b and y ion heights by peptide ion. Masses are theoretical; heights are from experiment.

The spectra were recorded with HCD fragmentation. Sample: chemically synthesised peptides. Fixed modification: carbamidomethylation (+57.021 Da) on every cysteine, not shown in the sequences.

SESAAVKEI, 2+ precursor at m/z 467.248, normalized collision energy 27
[217.08,100%] = b2
[717.41,87%] = y7
[389.24,48%] = y3
[559.34,36%] = y5
[488.31,24%] = y4
[630.38,22%] = y6
[304.11,18%] = b3
[132.10,13%] = y1
[802.39,13%] = b8
[446.19,7%] = b5
[359.21,4%] = y7++
[545.26,4%] = b6
[261.14,3%] = y2
[375.15,3%] = b4
[401.70,3%] = b8++
[846.46,1%] = y8

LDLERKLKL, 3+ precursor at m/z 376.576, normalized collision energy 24
[507.82,100%] = y8++
[450.31,34%] = y7++
[498.81,6%] = b8++
[229.12,5%] = b2
[393.76,4%] = y6++
[260.20,2%] = y2
[329.24,2%] = y5++
[755.44,2%] = b6

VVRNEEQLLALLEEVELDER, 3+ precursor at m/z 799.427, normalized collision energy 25
[576.82,100%] = b10++
[1018.47,77%] = y8
[633.36,53%] = b11++
[889.43,44%] = y7
[661.32,43%] = y5
[760.38,37%] = y6
[1131.55,36%] = y9
[1152.64,36%] = b10
[541.30,32%] = b9++
[532.27,28%] = y4
[419.19,25%] = y3
[1265.72,23%] = b11
[484.76,22%] = b8++
[304.16,21%] = y2
[968.52,18%] = b8
[689.91,15%] = b12++
[1081.60,15%] = b9
[818.95,13%] = b14++
[1244.64,13%] = y10
[1315.67,13%] = y11
[754.43,12%] = b13++
[855.43,10%] = b7
[175.12,6%] = y1
[1378.81,6%] = b12
[428.22,5%] = b7++
[566.28,5%] = y9++
[933.00,4%] = b16++
[598.33,2%] = b5
[622.82,2%] = y10++
[658.34,2%] = y11++
[727.37,2%] = b6
[771.42,2%] = y13++
[868.48,2%] = b15++
[1428.76,2%] = y12
[355.25,1%] = b3
[509.74,1%] = y8++
[1507.85,1%] = b13

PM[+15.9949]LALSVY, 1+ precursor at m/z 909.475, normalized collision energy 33
[429.22,100%] = b4
[245.10,84%] = b2
[358.18,79%] = b3
[542.30,29%] = b5
[629.33,16%] = b6
[728.40,3%] = b7
[281.15,2%] = y2

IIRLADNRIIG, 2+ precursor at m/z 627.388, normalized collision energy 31
[572.35,100%] = y5
[682.42,94%] = b6
[476.79,24%] = b8++
[589.87,17%] = b10++
[871.50,11%] = y8
[533.33,9%] = b9++
[189.12,7%] = y2
[227.18,7%] = b2
[383.28,7%] = b3
[514.30,5%] = y9++
[687.38,4%] = y6
[758.42,4%] = y7
[796.47,2%] = b7

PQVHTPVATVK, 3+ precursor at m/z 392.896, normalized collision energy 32
[147.11,100%] = y1
[226.12,66%] = b2
[614.39,65%] = y6
[231.63,59%] = b4++
[418.27,56%] = y4
[325.19,53%] = b3
[462.25,43%] = b4
[307.70,36%] = y6++
[517.33,32%] = y5
[246.18,30%] = y2
[347.23,25%] = y3
[282.15,21%] = b5++
[563.29,15%] = b5
[380.21,10%] = b7++
[715.43,9%] = y7
[330.68,4%] = b6++
[426.75,4%] = y8++
[830.45,4%] = b8
[852.49,4%] = y8
[415.73,3%] = b8++
[759.41,3%] = b7
[358.22,2%] = y7++

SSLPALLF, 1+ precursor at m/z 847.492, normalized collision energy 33
[560.34,100%] = y5
[456.25,71%] = b5
[569.33,52%] = b6
[385.21,19%] = b4
[279.17,14%] = y2
[288.16,12%] = b3
[392.25,11%] = y3
[682.41,9%] = b7
[673.43,6%] = y6
[166.09,3%] = y1
[175.07,3%] = b2

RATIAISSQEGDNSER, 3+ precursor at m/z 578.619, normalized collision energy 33
[513.31,100%] = b5
[677.28,89%] = y6
[626.40,73%] = b6
[806.33,64%] = y7
[713.43,31%] = b7
[505.24,29%] = y4
[442.28,17%] = b4
[934.39,14%] = y8
[175.12,13%] = y1
[800.46,13%] = b8
[1021.42,13%] = y9
[357.22,12%] = b7++
[620.26,11%] = y5
[928.52,11%] = b9
[1108.45,11%] = y10
[313.70,8%] = b6++
[391.19,8%] = y3
[257.16,4%] = b5++
[304.16,4%] = y2
[529.29,4%] = b10++
[329.19,3%] = b3
[467.70,3%] = y8++
[511.21,1%] = y9++

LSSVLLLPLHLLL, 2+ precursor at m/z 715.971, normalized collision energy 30
[705.47,100%] = y6
[818.55,54%] = y7
[387.22,51%] = b4
[931.63,37%] = y8
[500.31,34%] = b5
[245.19,31%] = y2
[495.33,27%] = y4
[1044.72,27%] = y9
[201.12,25%] = b2
[613.39,20%] = b6
[132.10,15%] = y1
[288.16,7%] = b3
[358.27,4%] = y3
[1073.67,4%] = b10
[1230.82,4%] = y11
[537.34,3%] = b10++

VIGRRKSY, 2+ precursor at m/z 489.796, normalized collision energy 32
[355.74,100%] = b6++
[399.26,29%] = b7++
[182.08,26%] = y1
[213.16,20%] = b2
[440.26,19%] = y7++
[269.11,17%] = y2
[582.38,16%] = b5
[766.43,16%] = y6
[383.72,14%] = y6++
[397.21,12%] = y3
[291.70,9%] = b5++
[426.28,7%] = b4
[553.31,7%] = y4